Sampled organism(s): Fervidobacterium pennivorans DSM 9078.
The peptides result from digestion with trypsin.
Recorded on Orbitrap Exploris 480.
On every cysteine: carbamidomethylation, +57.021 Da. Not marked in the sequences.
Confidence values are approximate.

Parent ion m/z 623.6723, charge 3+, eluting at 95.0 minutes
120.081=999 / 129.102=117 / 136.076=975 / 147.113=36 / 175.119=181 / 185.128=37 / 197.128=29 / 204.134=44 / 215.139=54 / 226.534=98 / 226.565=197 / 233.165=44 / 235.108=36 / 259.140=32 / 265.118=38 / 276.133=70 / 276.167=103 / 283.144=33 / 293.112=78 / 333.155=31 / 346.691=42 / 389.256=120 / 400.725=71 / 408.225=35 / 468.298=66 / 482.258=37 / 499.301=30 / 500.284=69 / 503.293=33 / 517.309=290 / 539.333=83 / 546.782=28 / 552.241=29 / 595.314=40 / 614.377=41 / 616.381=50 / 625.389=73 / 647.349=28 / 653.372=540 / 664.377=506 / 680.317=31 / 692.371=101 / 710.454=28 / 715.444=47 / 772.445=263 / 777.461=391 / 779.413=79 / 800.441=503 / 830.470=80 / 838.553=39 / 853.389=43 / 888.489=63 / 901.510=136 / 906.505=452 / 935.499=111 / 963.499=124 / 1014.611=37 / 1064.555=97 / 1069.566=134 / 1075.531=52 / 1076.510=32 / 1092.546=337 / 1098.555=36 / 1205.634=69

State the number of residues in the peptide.
15 residues.

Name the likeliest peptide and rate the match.
  RPTLANFYELFQITR (99%)

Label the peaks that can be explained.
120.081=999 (imm(F)) / 129.102=117 (none) / 136.076=975 (imm(Y)) / 147.113=36 (none) / 175.119=181 (y1) / 185.128=37 (int. LA) / 197.128=29 (int. TL-H2O) / 204.134=44 (none) / 215.139=54 (int. TL) / 226.534=98 (none) / 226.565=197 (none) / 233.165=44 (none) / 235.108=36 (none) / 259.140=32 (y2-NH3) / 265.118=38 (int. YE-CO) / 276.133=70 (int. FQ) / 276.167=103 (y2) / 283.144=33 (none) / 293.112=78 (int. YE) / 333.155=31 (int. ANF) / 346.691=42 (none) / 389.256=120 (y3) / 400.725=71 (b7++) / 408.225=35 (none) / 468.298=66 (b4) / 482.258=37 (b8++) / 499.301=30 (y4-H2O) / 500.284=69 (y4-NH3) / 503.293=33 (none) / 517.309=290 (y4) / 539.333=83 (b5) / 546.782=28 (b9++) / 552.241=29 (none) / 595.314=40 (none) / 614.377=41 (none) / 616.381=50 (none) / 625.389=73 (none) / 647.349=28 (y5-NH3) / 653.372=540 (b6) / 664.377=506 (y5) / 680.317=31 (none) / 692.371=101 (none) / 710.454=28 (none) / 715.444=47 (none) / 772.445=263 (a7) / 777.461=391 (y6) / 779.413=79 (none) / 800.441=503 (b7) / 830.470=80 (none) / 838.553=39 (none) / 853.389=43 (none) / 888.489=63 (y7-H2O) / 901.510=136 (none) / 906.505=452 (y7) / 935.499=111 (none) / 963.499=124 (b8) / 1014.611=37 (none) / 1064.555=97 (a9) / 1069.566=134 (y8) / 1075.531=52 (b9-NH3) / 1076.510=32 (none) / 1092.546=337 (b9) / 1098.555=36 (none) / 1205.634=69 (b10)
Likely co-fragmented peptide: AHWDLGPELGMLDFDR/3 at m/z 624.63, with y4 552.241, b6 680.317, y7 853.389, b10 1076.510